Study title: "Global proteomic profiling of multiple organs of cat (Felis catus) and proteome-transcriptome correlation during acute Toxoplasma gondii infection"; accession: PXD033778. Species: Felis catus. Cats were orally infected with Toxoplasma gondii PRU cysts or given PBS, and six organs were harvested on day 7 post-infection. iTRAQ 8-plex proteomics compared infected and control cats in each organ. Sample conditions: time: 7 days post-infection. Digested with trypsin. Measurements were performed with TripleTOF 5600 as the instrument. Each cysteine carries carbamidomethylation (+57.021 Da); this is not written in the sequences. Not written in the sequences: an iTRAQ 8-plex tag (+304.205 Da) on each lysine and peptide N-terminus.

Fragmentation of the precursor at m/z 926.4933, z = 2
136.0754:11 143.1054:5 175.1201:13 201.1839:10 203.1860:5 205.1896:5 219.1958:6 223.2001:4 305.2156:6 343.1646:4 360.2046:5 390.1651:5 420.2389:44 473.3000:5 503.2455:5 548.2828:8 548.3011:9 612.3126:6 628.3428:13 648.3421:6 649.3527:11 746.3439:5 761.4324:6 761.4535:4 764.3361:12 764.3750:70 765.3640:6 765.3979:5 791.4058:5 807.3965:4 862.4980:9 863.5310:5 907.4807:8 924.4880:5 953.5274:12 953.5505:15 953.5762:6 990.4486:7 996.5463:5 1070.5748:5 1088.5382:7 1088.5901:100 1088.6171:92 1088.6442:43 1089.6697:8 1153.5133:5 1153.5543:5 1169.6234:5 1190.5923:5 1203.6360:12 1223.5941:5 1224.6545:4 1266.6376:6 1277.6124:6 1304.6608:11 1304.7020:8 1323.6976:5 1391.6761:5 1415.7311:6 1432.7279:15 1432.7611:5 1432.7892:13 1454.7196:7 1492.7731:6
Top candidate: DQTDPEYLLLGQR
How sure: very high, 99%
Modifications: only the fixed ones | Formula: C74[13C]7H130N21[15N]O27 | Explained intensity: 44% | Cleavages seen: 9 of 12 | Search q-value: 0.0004 | Organism: Felis catus | Precursor neutral mass: 1850.972 Da | Order not shown by the fragments: P5-E6, G11-Q12
Matched peaks:
136.0754 → imm(Y)
175.1201 → y1
305.2156 → cleaved tag
360.2046 → y3
390.1651 → internal PEY
420.2389 → b1
548.3011 → b2
649.3527 → b3
764.3750 → b4
862.4980 → y7
990.4486 → b6
1088.6171 → y9
1153.5133 → b7
1203.6360 → y10
1266.6376 → b8
1304.7020 → y11
1415.7311 → y12-NH3
1432.7279 → y12
1492.7731 → b10